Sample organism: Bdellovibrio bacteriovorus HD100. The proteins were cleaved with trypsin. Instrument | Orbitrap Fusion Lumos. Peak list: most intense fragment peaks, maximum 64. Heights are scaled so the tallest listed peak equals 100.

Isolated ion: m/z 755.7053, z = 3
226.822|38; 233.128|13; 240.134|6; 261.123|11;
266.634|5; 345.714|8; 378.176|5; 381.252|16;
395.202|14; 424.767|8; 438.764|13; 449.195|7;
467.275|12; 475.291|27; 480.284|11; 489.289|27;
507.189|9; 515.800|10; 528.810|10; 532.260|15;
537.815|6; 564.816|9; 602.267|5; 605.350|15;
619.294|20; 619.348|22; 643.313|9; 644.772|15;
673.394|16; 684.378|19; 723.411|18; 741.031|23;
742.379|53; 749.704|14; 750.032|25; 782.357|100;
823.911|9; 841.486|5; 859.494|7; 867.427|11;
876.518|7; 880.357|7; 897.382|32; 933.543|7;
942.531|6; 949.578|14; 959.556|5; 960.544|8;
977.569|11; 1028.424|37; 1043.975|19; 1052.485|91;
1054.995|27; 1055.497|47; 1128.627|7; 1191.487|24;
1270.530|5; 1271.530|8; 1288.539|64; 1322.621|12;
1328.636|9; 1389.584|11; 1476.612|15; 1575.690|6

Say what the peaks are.
  395.202 y(3) +GYR
  532.260 y(4) +H
  266.634 y(4)^2+
  619.294 y(5) +S
  782.357 y(6) +Y
  897.382 y(7) +D
  449.195 y(7)^2+
  1028.424 y(8) +M
  1191.487 y(9) +Y
  1288.539 y(10) +P
  644.772 y(10)^2+
  1389.584 y(11) +T
  1476.612 y(12) +S
  1575.690 y(13) +V
  345.714 b(3)^2+ +[TMTpro]-RTQ
  876.518 b(5) +VS
  438.764 b(5)^2+
  977.569 b(6) +T
  489.289 b(6)^2+
  537.815 b(7)^2+ +P
  619.348 b(8)^2+ +Y
  742.379 b(10)^2+ +MD
  823.911 b(11)^2+ +Y
  867.427 b(12)^2+ +S
  378.176 y(3)-17
  602.267 y(5)-17
  880.357 y(7)-17
  1270.530 y(10)-18
  673.394 b(3)-17
  859.494 b(5)-17
  959.556 b(6)-18
  960.544 b(6)-17
  480.284 b(6)-18^2+
  528.810 b(7)-18^2+
  949.578 a(6)
  749.704 parent-18^3+
  750.032 parent-17^3+
  233.128 int(PY-28)
  261.123 int(PY)
  507.189 int(PYMD)
  1271.530 y(10)-18 isotope

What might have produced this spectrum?
1. [TMTpro]-RTQVSTPYMDYSHGYR, probability 0.99

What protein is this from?
Uncharacterized protein (Bd2005, Q6MLK3), residues 154 to 169.